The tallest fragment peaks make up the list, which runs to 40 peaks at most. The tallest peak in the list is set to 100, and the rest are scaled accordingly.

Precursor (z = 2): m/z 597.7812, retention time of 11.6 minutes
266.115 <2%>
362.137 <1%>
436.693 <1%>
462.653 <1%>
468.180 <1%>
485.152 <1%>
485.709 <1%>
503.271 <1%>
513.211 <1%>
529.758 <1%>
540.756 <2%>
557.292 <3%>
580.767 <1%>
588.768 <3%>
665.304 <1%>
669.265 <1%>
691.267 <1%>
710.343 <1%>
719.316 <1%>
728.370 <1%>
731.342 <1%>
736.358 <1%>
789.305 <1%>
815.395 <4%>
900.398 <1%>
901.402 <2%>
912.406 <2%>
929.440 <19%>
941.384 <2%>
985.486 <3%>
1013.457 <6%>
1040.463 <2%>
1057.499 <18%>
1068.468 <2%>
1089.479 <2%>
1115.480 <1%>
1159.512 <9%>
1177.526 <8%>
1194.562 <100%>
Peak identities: 588.768: precursor-H2O++; 719.316: b6-H2O; 728.370: y5; 815.395: y6; 900.398: b7; 912.406: y7-NH3; 929.440: y7; 1040.463: y8-NH3; 1057.499: y8; 1194.562: precursor
Potential peptides:
  HQNSNRYLY 99%
Modified residues: none | Chemical formula: C52H75N17O16 | Precursor error: -8.3 ppm | Share of listed intensity explained: 71% | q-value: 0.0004 | Protein match: Serum amyloid A-4 protein (SAA4, P35542)

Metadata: In terms of species, the sample is from Homo sapiens. The sample: material: pleural effusion cells; clinical group: epithelioid malignant pleural mesothelioma; extract: HLA class I peptides (W6/32 immunoprecipitation). Digestion protocol: none (no protease). The mass spectrometer used for acquisition was Bruker Daltonics timsTOF series.